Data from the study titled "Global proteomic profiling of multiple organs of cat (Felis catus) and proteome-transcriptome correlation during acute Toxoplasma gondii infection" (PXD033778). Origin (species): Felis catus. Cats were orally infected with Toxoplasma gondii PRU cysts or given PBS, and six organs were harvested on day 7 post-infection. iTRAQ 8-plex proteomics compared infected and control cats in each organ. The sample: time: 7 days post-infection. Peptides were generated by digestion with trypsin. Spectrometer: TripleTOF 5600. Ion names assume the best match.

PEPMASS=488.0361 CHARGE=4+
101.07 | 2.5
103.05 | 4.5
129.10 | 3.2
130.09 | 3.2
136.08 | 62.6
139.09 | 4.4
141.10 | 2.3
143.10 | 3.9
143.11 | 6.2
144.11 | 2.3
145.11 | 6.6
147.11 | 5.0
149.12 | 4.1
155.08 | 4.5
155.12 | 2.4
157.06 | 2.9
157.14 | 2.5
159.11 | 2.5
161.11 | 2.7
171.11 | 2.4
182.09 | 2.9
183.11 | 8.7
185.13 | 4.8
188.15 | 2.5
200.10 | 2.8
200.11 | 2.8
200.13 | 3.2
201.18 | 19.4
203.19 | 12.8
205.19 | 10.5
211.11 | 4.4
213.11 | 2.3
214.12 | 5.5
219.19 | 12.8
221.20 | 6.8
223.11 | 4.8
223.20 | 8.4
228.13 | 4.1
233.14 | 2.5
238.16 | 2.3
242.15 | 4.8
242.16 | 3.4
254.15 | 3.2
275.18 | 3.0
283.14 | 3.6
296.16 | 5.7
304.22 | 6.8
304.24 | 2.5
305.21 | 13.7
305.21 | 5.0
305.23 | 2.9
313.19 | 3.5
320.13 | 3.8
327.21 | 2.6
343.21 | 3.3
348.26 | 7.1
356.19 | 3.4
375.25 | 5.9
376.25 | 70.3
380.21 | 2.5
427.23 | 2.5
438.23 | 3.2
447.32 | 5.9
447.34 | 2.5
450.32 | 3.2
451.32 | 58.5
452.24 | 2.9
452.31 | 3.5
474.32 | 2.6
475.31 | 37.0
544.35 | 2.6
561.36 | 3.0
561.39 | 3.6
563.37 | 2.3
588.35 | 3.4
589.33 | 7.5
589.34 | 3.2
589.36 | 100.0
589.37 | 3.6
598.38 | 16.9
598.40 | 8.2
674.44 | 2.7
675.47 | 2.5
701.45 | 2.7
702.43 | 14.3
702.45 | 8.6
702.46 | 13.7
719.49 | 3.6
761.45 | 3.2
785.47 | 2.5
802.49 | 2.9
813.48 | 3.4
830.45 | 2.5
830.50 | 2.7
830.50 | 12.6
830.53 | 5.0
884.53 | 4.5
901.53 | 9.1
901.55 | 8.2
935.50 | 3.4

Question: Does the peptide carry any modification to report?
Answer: Yes, the peptide has an iTRAQ 8-plex tag on the N-terminus and an iTRAQ 8-plex tag on K12.

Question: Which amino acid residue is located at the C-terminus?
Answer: Lysine (K)

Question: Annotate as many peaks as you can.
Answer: 589.36 b3 | 376.25 b1 | 136.08 immonium Y | 451.32 y1 | 475.31 b2 | 830.50 b5 | 702.45 b4 | 901.55 b6 | 598.40 y2 | 348.26 a1 | 447.32 a2 | 214.12 int(VN) | 884.53 b6-NH3 | 228.13 int(NL) | 935.50 y5 | 356.19 int(NLQ) | 813.48 b5-NH3 | 761.45 y3 | 561.36 a3 | 101.07 immonium Q

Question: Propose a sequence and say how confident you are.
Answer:
* [+304.2054]-AVNLQALSSYFK[+304.2054] (confidence 0.99)